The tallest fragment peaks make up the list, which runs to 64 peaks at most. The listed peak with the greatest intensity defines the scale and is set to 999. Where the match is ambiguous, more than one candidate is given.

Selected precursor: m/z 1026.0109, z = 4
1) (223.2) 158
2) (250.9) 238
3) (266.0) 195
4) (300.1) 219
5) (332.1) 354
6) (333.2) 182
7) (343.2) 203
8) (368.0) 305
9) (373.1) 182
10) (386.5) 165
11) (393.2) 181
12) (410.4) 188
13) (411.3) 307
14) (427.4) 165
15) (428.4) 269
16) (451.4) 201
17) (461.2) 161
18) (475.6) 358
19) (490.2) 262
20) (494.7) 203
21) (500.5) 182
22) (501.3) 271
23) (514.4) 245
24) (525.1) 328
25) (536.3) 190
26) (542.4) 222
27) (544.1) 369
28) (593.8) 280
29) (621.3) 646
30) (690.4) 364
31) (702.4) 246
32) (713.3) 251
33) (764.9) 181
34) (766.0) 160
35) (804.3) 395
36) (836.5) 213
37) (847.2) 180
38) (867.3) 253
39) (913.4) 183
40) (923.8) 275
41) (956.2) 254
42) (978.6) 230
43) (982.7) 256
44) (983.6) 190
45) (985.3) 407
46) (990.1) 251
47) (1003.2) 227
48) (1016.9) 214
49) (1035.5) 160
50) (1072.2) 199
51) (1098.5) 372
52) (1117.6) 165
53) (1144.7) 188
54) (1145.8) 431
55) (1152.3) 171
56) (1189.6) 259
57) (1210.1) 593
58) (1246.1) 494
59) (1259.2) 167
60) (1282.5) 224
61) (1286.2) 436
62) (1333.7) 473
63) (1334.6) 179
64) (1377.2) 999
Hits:
1. YSVWIGGSILASLSTFQQMWISKQEYDESGPSIVHR isolated at M+1: 0.20
2. YSVWIGGSILASLSTFQQMWISKQ[+0.9840]EYDESGPSIVHR: 0.15
3. another sequence or form: 0.65
Measured neutral mass: 4100.014 Da (M+1 peak)
Fragment annotation, assuming the first: 411.3 = y3 | 1145.8 = y19++ | 1210.1 = y20++ | 1333.7 = y22++ | 1377.2 = y23++ | 985.3 = y25+++ | 250.9 = b2 | 536.3 = b4 | 1035.5 = b19++ | 393.2 = y3-H2O | 332.1 = b3-H2O | 223.2 = a2

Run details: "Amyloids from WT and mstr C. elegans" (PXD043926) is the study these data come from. Organism: Caenorhabditis elegans. Experimental condition: strain: N2; genotype: wild type; material: whole worms; time: young adult; extract: amyloid enrichment (water-recovered, NaCl-precipitated insoluble fraction). The protease used was trypsin. The measurements used Orbitrap Fusion Lumos as the mass spectrometer and HCD for fragmentation. MS2 resolution: low (0.5 m/z tolerance).